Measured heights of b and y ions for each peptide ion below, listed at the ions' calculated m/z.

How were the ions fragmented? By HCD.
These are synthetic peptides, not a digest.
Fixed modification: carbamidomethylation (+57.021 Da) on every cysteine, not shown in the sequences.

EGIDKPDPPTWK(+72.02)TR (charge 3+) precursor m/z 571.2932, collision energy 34
mz 763.40 abund 100.0 [y12^2+]
mz 763.41 abund 100.0 [y5]
mz 860.46 abund 98.5 [y6]
mz 662.36 abund 94.9 [y4]
mz 476.28 abund 59.2 [y3]
mz 957.52 abund 55.7 [y7]
mz 479.26 abund 46.5 [y7^2+]
mz 175.12 abund 26.4 [y1]
mz 276.17 abund 23.7 [y2]
mz 430.73 abund 18.4 [y6^2+]
mz 755.36 abund 16.1 [b7]
mz 187.07 abund 10.4 [b2]
mz 1169.59 abund 7.7 [y9]
mz 331.68 abund 7.6 [y4^2+]
mz 852.41 abund 6.0 [b8]
mz 649.35 abund 4.6 [y10^2+]
mz 640.33 abund 4.5 [b6]
mz 769.38 abund 4.3 [b13^2+]
mz 543.28 abund 3.8 [b5]
mz 585.30 abund 3.5 [y9^2+]
mz 706.86 abund 3.5 [y11^2+]
mz 300.16 abund 2.7 [b3]
mz 1072.54 abund 2.3 [y8]
mz 426.71 abund 2.1 [b8^2+]

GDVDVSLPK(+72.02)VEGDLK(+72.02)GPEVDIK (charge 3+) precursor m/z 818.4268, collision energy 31
mz 757.41 abund 100.0 [y7]
mz 147.11 abund 90.4 [y1]
mz 260.20 abund 76.7 [y2]
mz 375.22 abund 44.6 [y3]
mz 387.15 abund 41.1 [b4]
mz 884.47 abund 35.7 [y15^2+]
mz 686.34 abund 29.0 [b7]
mz 957.53 abund 24.3 [y8]
mz 272.12 abund 22.0 [b3]
mz 573.25 abund 20.1 [b6]
mz 700.39 abund 19.6 [y6]
mz 486.22 abund 17.9 [b5]
mz 1470.77 abund 17.3 [y13]
mz 173.06 abund 16.4 [b2]
mz 606.31 abund 16.2 [b11^2+]
mz 1070.61 abund 15.3 [y9]
mz 1242.66 abund 15.2 [y11]
mz 1097.54 abund 10.2 [b20^2+]
mz 1185.64 abund 8.4 [y10]
mz 783.39 abund 7.2 [b8]
mz 541.79 abund 7.2 [b10^2+]
mz 1371.70 abund 6.1 [y12]
mz 603.33 abund 4.6 [y5]
mz 302.17 abund 4.1 [y5^2+]
mz 479.27 abund 3.0 [y8^2+]
mz 877.45 abund 2.8 [b16^2+]
mz 1268.64 abund 2.5 [b12]
mz 593.32 abund 1.9 [y10^2+]
mz 350.70 abund 1.5 [y6^2+]
mz 1082.57 abund 1.3 [b10]
mz 535.81 abund 1.3 [y9^2+]

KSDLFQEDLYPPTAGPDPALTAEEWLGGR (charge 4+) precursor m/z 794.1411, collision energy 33
mz 175.12 abund 100.0 [y1]
mz 846.41 abund 92.1 [y7]
mz 917.45 abund 81.9 [y8]
mz 1018.50 abund 71.5 [y9]
mz 1076.53 abund 61.2 [b9]
mz 588.33 abund 58.3 [y5]
mz 717.37 abund 56.9 [y6]
mz 402.25 abund 50.4 [y4]
mz 289.16 abund 50.2 [y3]
mz 1239.59 abund 47.2 [b10]
mz 963.44 abund 39.0 [b8]
mz 1299.67 abund 29.2 [y12]
mz 919.46 abund 27.4 [y18^2+]
mz 1078.53 abund 22.4 [b20^2+]
mz 444.25 abund 21.5 [b4]
mz 719.37 abund 20.8 [b6]

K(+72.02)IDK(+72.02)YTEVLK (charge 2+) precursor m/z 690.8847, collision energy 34
mz 1067.56 abund 100.0 [y8]
mz 147.11 abund 33.1 [y1]
mz 260.20 abund 27.7 [y2]
mz 429.23 abund 26.6 [b3]
mz 752.42 abund 26.4 [y6]
mz 1180.65 abund 23.4 [y9]
mz 952.53 abund 21.6 [y7]
mz 314.21 abund 20.6 [b2]
mz 589.36 abund 16.5 [y5]
mz 359.27 abund 14.8 [y3]
mz 561.29 abund 11.7 [b8^2+]
mz 488.31 abund 11.5 [y4]
mz 629.35 abund 3.8 [b4]
mz 1022.50 abund 3.6 [b7]
mz 1121.57 abund 3.6 [b8]
mz 511.76 abund 2.9 [b7^2+]

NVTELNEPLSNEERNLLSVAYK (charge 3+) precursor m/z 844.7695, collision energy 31
mz 1160.09 abund 100.0 [y20^2+]
mz 214.12 abund 87.4 [b2]
mz 1045.05 abund 83.3 [y18^2+]
mz 147.11 abund 78.3 [y1]
mz 988.51 abund 73.1 [y17^2+]
mz 866.97 abund 60.0 [y15^2+]
mz 310.18 abund 53.5 [y2]
mz 315.17 abund 52.3 [b3]
mz 381.21 abund 44.4 [y3]
mz 284.16 abund 43.1 [y5^2+]
mz 567.31 abund 33.6 [y5]
mz 1109.57 abund 32.7 [y19^2+]
mz 444.21 abund 24.9 [b4]
mz 931.49 abund 21.1 [y16^2+]
mz 671.34 abund 21.0 [b6]
mz 557.29 abund 15.2 [b5]
mz 761.90 abund 13.9 [y13^2+]
mz 480.28 abund 12.2 [y4]
mz 870.41 abund 11.9 [b15^2+]
mz 813.39 abund 10.9 [b14^2+]
mz 800.38 abund 8.6 [b7]
mz 1192.67 abund 6.4 [y10]
mz 397.24 abund 5.9 [y7^2+]
mz 926.96 abund 4.7 [b16^2+]
mz 680.40 abund 4.7 [y6]
mz 818.44 abund 2.1 [y14^2+]
mz 1063.63 abund 1.8 [y9]
mz 661.36 abund 1.5 [y11^2+]
mz 1097.55 abund 1.4 [b10]

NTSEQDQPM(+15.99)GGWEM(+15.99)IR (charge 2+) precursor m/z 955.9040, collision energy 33
mz 175.12 abund 100.0 [y1]
mz 1108.49 abund 80.2 [y9]
mz 216.10 abund 75.6 [b2]
mz 864.40 abund 32.2 [y7]
mz 564.28 abund 29.7 [y4]
mz 435.24 abund 17.7 [y3]
mz 675.26 abund 17.4 [b6]

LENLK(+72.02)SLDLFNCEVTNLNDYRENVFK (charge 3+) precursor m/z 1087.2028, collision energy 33
mz 357.18 abund 100.0 [b3]
mz 243.13 abund 56.0 [b2]
mz 1512.74 abund 41.6 [y12]
mz 955.50 abund 39.1 [y7]
mz 294.18 abund 28.2 [y2]
mz 1184.57 abund 27.1 [y9]
mz 1411.70 abund 22.4 [y11]
mz 470.26 abund 20.8 [b4]
mz 1611.81 abund 18.3 [y13]
mz 1070.53 abund 15.0 [y8]
mz 670.38 abund 13.2 [b5]
mz 1297.65 abund 11.8 [y10]
mz 147.11 abund 10.9 [y1]
mz 792.44 abund 8.3 [y6]
mz 507.29 abund 7.9 [y4]
mz 756.88 abund 7.3 [y12^2+]
mz 393.25 abund 6.6 [y3]
mz 1740.86 abund 6.1 [y14]
mz 197.13 abund 5.6 [y3^2+]
mz 636.34 abund 4.7 [y5]
mz 706.35 abund 3.5 [y11^2+]
mz 757.41 abund 3.1 [b6]
mz 478.25 abund 3.1 [y7^2+]
mz 870.49 abund 2.7 [b7]